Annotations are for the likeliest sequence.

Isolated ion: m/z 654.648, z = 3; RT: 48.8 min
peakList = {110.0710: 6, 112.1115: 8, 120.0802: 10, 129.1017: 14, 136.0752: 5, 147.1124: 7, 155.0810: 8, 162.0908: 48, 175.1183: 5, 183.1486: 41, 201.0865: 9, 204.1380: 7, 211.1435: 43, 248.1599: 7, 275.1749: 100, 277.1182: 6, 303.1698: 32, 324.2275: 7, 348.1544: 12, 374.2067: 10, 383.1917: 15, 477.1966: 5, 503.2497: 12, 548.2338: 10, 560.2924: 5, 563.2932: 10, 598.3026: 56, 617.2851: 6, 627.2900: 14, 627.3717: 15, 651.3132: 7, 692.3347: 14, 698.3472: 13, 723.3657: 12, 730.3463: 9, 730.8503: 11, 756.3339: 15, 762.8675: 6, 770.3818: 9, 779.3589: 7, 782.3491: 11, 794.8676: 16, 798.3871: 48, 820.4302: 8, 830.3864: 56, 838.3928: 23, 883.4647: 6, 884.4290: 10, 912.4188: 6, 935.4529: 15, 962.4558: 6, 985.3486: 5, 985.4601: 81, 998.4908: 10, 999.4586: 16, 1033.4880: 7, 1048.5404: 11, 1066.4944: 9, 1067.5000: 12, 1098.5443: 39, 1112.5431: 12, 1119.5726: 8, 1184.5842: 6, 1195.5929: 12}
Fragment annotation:
- a1, 112.1115
- immonium F, 120.0802
- immonium Y, 136.0752
- y1, 175.1183
- a2, 275.1749
- b2, 303.1698
- AEF internal, 348.1544
- b3, 374.2067
- AEFE internal, 477.1966
- b4, 503.2497
- y5-CH4SO, 563.2932
- y5, 627.2900
- y6-CH4SO, 692.3347
- y12-CH4SO²⁺, 698.3472
- y12²⁺, 730.3463
- y12²⁺ 13C, 730.8503
- y6, 756.3339
- y13-CH4SO²⁺, 762.8675
- b6, 779.3589
- y13²⁺, 794.8676
- y14-CH4SO²⁺, 798.3871
- y7-CH4SO, 820.4302
- y14²⁺, 830.3864
- y7, 884.4290
- y8-CH4SO, 935.4529
- y8, 999.4586
- y9-CH4SO, 1048.5404
- y9, 1112.5431
- y10-CH4SO, 1119.5726
Hits:
  [Delta:H(2)C(2)]-IYAEFEALDKEYAAM[Oxidation]R | good, 85%
  another sequence or form | speculative, 15%
Modified residues: an acetaldehyde adduct on the N-terminus and oxidation on M15
Calculated mass: 1960.9241 Da
Bond coverage: 10 of 15
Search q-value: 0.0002
Stretches of unproven order: I1-Y2, F5-E6, Y12-M15

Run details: Species sampled: Prevotella intermedia ATCC 25611 = DSM 20706. Recorded for this sample: strain: ATCC 25611. Digestion of the proteins employed trypsin. What were the spectra measured on? Orbitrap Fusion Lumos.